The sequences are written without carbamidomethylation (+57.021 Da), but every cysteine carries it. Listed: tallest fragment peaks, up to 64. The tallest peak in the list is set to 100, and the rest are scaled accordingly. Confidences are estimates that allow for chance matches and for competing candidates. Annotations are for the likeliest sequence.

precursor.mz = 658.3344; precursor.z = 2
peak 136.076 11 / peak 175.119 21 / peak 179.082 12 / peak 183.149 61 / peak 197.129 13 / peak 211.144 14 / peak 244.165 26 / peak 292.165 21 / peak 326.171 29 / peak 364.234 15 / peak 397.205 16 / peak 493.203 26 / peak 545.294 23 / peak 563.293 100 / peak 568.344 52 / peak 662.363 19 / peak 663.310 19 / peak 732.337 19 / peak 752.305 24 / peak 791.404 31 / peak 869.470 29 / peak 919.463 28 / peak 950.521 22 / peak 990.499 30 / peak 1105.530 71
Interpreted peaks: 175.12 [y_1+] | 563.29 [y_5+] | 662.36 [y_6+] | 791.40 [y_7+] | 919.46 [y_8+] | 990.50 [y_9+] | 1105.53 [y_10+] | 211.14 [b_2+] | 326.17 [b_3+] | 397.21 [b_4+] | 183.15 [a_2+] | 197.13 [int(VP)]
Shortlist:
1) PLDAQEVPFGSR	very high, 99%
Modified residues: none; Molecular formula: C58H90N16O19; Calculated monoisotopic mass: 1314.6568 Da; Error: -2.0 ppm; Bonds covered: 7 of 11; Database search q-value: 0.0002; Residues the ladder does not order: P1-L2, P8-S11

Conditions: The material is from Mus musculus. Conditions of this sample: material: soleus muscle fiber sarcoplasm, laser-microdissected; extract: tryptic digest. enzyme=trypsin. Mass spectrometer used: Q Exactive.